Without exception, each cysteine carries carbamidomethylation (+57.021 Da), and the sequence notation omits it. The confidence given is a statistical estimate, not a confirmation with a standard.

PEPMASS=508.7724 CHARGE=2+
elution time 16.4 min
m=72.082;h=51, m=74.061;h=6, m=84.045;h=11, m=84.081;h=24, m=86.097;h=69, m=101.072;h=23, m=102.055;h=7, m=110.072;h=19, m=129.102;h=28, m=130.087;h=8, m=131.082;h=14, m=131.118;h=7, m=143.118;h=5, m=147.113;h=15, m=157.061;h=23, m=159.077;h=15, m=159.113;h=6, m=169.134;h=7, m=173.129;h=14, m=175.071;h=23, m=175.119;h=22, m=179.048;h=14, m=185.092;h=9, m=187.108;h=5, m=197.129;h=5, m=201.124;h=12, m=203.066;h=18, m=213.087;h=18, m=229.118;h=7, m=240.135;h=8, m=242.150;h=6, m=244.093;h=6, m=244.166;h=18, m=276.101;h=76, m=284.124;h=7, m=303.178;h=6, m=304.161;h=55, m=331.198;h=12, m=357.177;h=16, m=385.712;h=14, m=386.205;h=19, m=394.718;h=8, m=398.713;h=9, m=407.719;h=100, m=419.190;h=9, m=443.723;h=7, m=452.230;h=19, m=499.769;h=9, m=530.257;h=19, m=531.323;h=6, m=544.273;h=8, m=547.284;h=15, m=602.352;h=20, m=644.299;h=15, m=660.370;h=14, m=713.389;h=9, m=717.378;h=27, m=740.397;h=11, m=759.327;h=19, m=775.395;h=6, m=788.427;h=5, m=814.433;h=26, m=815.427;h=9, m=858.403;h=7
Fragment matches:
175.119  y1
304.161  y2
419.190  y3
547.284  y4
660.370  y5
788.427  y6
394.718  y6 2+
452.230  y7 2+
229.118  b2
357.177  b3
713.389  b6
530.257  y4-NH3
385.712  y6-H2O 2+
386.205  y6-NH3 2+
443.723  y7-NH3 2+
201.124  a2
499.769  p-H2O 2+
84.045  imm(E-H2O)
84.081  imm(K-NH3)
86.097  imm(L/I)
101.072  imm(Q)
102.055  imm(E)
Best match: LDQLKDER (99%)
Modifications: none
Cleavages seen: 7 of 7
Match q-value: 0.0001
Precursor neutral mass: 1015.530 Da
Residues whose order the peaks leave open: none

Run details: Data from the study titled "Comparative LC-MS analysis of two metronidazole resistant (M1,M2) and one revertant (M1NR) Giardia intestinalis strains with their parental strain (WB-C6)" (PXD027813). The sample was prepared from Giardia lamblia ATCC 50803. Proteomic comparison of two UV-mutagenesis-derived, in vitro selected metronidazole-resistant Giardia intestinalis lines (M1, M2) and a spontaneous sensitive revertant (M1NR) with their parental line WB-C6, to find changes underlying metronidazole resistance. Four replicates per line were grown without metronidazole; M1 was also grown with 20 µM metronidazole. Recorded for this sample: material: trophozoite cells; medium: TYI-S-33; strain: WB-C6; genotype: parental, metronidazole sensitive. For digestion, trypsin was used. How were the spectra acquired? On Q Exactive Plus, using HCD.